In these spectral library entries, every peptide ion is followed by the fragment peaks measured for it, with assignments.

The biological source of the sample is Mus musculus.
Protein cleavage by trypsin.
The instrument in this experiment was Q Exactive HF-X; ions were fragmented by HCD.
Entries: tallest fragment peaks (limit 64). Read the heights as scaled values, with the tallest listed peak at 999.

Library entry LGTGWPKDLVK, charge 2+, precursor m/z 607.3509
#1 (84.081,238) (Imm-K-17)
#2 (86.097,818) (Imm-L/I)
#3 (110.072,123)
#4 (120.081,126)
#5 (129.102,563) (y1-18)
#6 (130.065,78)
#7 (130.086,330) (y1-17)
#8 (136.076,335)
#9 (143.118,95) (a2)
#10 (147.113,662) (y1)
#11 (159.092,271) (Imm-W)
#12 (171.113,229) (b2)
#13 (175.119,238)
#14 (185.165,460) (internal-LV-28)
#15 (213.160,271) (internal-LV)
#16 (226.155,164) (internal-PK)
#17 (240.134,98)
#18 (244.108,87) (internal-GW)
#19 (246.181,139) (y2)
#20 (251.150,96)
#21 (260.198,73)
#22 (278.669,365)
#23 (284.197,150)
#24 (311.172,99) (b4-18)
#25 (322.188,78)
#26 (355.234,126)
#27 (356.192,82)
#28 (359.266,168) (y3)
#29 (374.181,109)
#30 (454.267,135) (internal-PKDL)
#31 (469.255,113) (internal-GWPK)
#32 (471.774,81) (y8^2)
#33 (474.292,82) (y4)
#34 (487.266,232) (a5)
#35 (497.251,102) (b5-18)
#36 (500.780,184)
#37 (513.293,112) (y9-18^2)
#38 (515.261,117) (b5)
#39 (522.298,212) (y9^2)
#40 (525.261,194)
#41 (525.342,77)
#42 (541.805,96) (y10-18^2)
#43 (550.810,340) (y10^2)
#44 (553.335,379) (internal-PKDLV)
#45 (556.332,166)
#46 (582.775,121)
#47 (585.334,76)
#48 (597.313,147)
#49 (598.342,189) (parent-18^2)
#50 (617.334,131)
#51 (632.306,116)
#52 (685.408,98)
#53 (685.902,246)
#54 (686.405,387)
#55 (699.440,999) (y6)
#56 (745.395,167)
#57 (786.482,112)
#58 (855.434,92) (b8)
#59 (858.491,122)
#60 (885.527,95) (y7)
#61 (929.512,81)
#62 (942.546,124) (y8)
#63 (968.519,97) (b9)
#64 (1000.558,158)
Confidence in the match: 99%

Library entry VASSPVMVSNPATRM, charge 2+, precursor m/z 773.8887
#1 (110.072,256)
#2 (120.081,585)
#3 (129.102,472)
#4 (130.087,94)
#5 (136.076,355)
#6 (143.118,189) (a2)
#7 (147.113,156)
#8 (159.092,170)
#9 (169.134,296) (internal-PV-28)
#10 (171.113,404) (b2)
#11 (175.119,154)
#12 (183.149,170)
#13 (197.129,312) (internal-PV)
#14 (199.180,165)
#15 (211.144,87)
#16 (216.576,92)
#17 (227.175,129)
#18 (233.165,143)
#19 (235.119,115)
#20 (240.134,172) (b3-18)
#21 (258.145,134) (b3)
#22 (283.144,108)
#23 (302.804,107)
#24 (309.156,82)
#25 (327.167,186) (b4-18)
#26 (401.240,80)
#27 (427.241,84) (internal-PVMV)
#28 (523.290,89) (b6-18)
#29 (575.295,423) (y5)
#30 (583.290,92)
#31 (601.803,260) (y11^2)
#32 (602.313,219)
#33 (609.604,86)
#34 (627.945,87)
#35 (631.269,112)
#36 (643.353,297)
#37 (660.298,153)
#38 (665.013,118)
#39 (679.391,104)
#40 (689.337,264) (y6)
#41 (746.442,320)
#42 (765.372,130) (parent-17^2)
#43 (776.372,895) (y7)
#44 (780.406,117)
#45 (826.449,110)
#46 (840.379,133)
#47 (855.921,90)
#48 (856.419,111)
#49 (872.377,131)
#50 (875.440,607) (y8)
#51 (891.439,141)
#52 (917.474,99)
#53 (957.432,80)
#54 (957.933,167)
#55 (958.447,104)
#56 (989.451,168) (y9-17)
#57 (989.935,113)
#58 (996.493,106)
#59 (997.017,234)
#60 (1006.483,775) (y9)
#61 (1105.554,247) (y10)
#62 (1106.543,90)
#63 (1202.602,999) (y11)
#64 (1376.691,184)
Confidence in the match: 99%

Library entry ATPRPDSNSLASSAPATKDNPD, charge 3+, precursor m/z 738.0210
#1 (169.097,50) (internal-AP)
#2 (173.092,86) (b2)
#3 (210.086,46)
#4 (218.052,103)
#5 (218.077,84)
#6 (228.096,79)
#7 (231.097,306) (y2)
#8 (341.217,80)
#9 (368.670,50)
#10 (398.236,78) (internal-PATK)
#11 (420.196,58) (b8^2)
#12 (429.203,339) (y8^2)
#13 (430.212,49)
#14 (440.203,48)
#15 (454.714,90) (b9-18^2)
#16 (463.717,133) (b9^2)
#17 (469.739,50)
#18 (495.254,54)
#19 (497.255,48)
#20 (506.260,97) (b5-17)
#21 (511.254,135) (b10-18^2)
#22 (513.260,110) (internal-PATKD)
#23 (520.259,164) (b10^2)
#24 (541.785,54)
#25 (547.264,47) (b11-17^2)
#26 (555.779,147) (b11^2)
#27 (582.285,47)
#28 (588.255,82) (y5)
#29 (610.274,134)
#30 (624.799,75)
#31 (627.307,303) (internal-PATKDN)
#32 (664.815,51)
#33 (673.802,195)
#34 (689.303,116) (y6)
#35 (706.389,168)
#36 (729.356,79)
#37 (729.836,50)
#38 (733.330,80)
#39 (742.383,90)
#40 (754.341,49)
#41 (760.350,94) (y7)
#42 (761.334,56)
#43 (771.366,56)
#44 (839.391,82) (b8)
#45 (840.368,150) (y8-17)
#46 (857.399,999) (y8)
#47 (908.409,117) (b9-18)
#48 (926.430,264) (b9)
#49 (927.417,109)
#50 (928.427,162) (y9)
#51 (929.444,80)
#52 (938.464,62)
#53 (991.470,134) (b20^2)
#54 (1007.473,69)
#55 (1011.495,76) (y20-18^2)
#56 (1015.471,64) (y10)
#57 (1039.505,165) (b10)
#58 (1083.540,54)
#59 (1102.484,80) (y11)
#60 (1110.536,102) (b11)
#61 (1111.562,52)
#62 (1173.520,67) (y12)
#63 (1327.636,66)
#64 (1355.658,171) (b14)
Confidence in the match: 99%